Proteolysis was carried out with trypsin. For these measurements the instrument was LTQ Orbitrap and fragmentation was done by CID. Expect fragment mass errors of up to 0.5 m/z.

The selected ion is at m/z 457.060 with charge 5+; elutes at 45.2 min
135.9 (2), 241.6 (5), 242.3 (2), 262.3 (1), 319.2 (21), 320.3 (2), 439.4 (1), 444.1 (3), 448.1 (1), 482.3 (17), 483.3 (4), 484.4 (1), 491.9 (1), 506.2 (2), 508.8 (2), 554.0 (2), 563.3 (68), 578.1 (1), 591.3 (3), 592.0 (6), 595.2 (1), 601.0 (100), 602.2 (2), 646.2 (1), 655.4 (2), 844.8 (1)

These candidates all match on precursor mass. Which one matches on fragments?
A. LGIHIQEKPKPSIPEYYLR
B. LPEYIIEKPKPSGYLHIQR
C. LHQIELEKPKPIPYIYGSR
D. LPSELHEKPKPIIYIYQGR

LHQIELEKPKPIPYIYGSR, choice C.

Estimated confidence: 99%
Annotation:
immonium Y 135.9
y4^2 241.6
y3 319.2
y4 482.3
y4 iso1 483.3
b14^3 563.3
b15^3 601.0